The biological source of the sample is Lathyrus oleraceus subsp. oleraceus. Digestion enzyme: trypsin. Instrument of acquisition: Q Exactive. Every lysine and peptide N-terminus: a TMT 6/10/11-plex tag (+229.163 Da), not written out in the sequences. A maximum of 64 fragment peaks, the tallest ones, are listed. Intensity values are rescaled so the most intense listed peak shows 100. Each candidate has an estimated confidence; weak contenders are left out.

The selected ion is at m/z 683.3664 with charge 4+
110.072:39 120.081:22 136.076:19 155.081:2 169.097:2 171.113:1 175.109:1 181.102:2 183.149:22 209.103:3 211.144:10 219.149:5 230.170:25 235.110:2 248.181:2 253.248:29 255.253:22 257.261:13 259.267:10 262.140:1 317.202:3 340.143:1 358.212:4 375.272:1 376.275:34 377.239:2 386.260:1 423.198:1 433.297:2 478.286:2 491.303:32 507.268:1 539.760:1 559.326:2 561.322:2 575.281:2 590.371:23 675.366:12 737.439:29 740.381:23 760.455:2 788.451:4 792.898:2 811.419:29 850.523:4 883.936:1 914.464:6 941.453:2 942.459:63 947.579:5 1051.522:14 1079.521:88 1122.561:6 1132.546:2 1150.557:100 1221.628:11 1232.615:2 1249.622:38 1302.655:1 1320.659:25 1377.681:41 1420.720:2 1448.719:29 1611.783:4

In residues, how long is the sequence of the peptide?
Residue count: 21.

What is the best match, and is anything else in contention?
FTFDAMHAVAGAYATPIFVDK
Confidence in the match: firm

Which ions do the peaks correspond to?
110.072 (imm(H)), 120.081 (imm(F)), 136.076 (imm(Y)), 171.113 (internal AV), 183.149 (internal PI-CO), 209.103 (internal HA), 211.144 (internal PI), 230.170 (cleaved tag), 235.110 (internal AY), 340.143 (internal AMH), 358.212 (internal PIF), 376.275 (y1), 377.239 (b1), 478.286 (b2), 491.303 (y2), 590.371 (y3), 737.439 (y4), 740.381 (b4), 811.419 (b5), 850.523 (y5), 914.464 (a6), 942.459 (b6), 947.579 (y6), 1051.522 (a7), 1079.521 (b7), 1122.561 (a8), 1132.546 (b8-H2O), 1150.557 (b8), 1221.628 (a9), 1249.622 (b9), 1302.655 (b10-H2O), 1320.659 (b10), 1377.681 (b11), 1420.720 (a12), 1448.719 (b12), 1611.783 (b13)

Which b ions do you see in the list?
b1, b2, b4, b5, b6, b7, b8, b9, b10, b11, b12 and b13.

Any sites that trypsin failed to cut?
No site was missed.

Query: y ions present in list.
y1, y2, y3, y4, y5 and y6.